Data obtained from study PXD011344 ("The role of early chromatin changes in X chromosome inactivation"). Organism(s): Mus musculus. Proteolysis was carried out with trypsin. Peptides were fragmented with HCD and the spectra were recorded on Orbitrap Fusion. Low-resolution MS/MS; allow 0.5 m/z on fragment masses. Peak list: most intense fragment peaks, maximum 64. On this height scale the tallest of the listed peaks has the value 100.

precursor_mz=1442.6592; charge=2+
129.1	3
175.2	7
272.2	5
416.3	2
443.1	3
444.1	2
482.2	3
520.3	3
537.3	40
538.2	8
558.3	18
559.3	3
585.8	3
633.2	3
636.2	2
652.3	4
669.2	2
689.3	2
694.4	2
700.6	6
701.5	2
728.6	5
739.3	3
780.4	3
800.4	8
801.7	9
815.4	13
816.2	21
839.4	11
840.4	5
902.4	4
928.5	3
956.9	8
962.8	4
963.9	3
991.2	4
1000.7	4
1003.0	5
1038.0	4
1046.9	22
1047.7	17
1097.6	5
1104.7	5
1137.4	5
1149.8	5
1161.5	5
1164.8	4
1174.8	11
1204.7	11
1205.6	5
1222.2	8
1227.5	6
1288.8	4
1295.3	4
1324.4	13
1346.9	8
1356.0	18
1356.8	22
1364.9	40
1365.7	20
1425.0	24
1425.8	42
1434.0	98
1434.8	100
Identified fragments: y1 +R (175.2), y4 +QFS (537.3), y5 +D (652.3), y10 (1161.5), b4 (443.1), b5 +D (558.3), b7 +LE (800.4), b8 +Q (928.5), b20^2 (1174.8), b23^2 +QFS (1356.0), y4-NH3 (520.3), prec-H2O^2 (1434.0), y4 isotope (538.2), b5 isotope (559.3)
Best candidate: QASRDLEQPSYRYEASSYTDQFSR, strong, 90%
Calculated monoisotopic mass: 2883.3060 Da | Intensity explained: 31% | Cleavages seen: 8 of 23 | Protein match: Netrin receptor UNC5 (Tjp1, Q91YW2) | Location: 41-64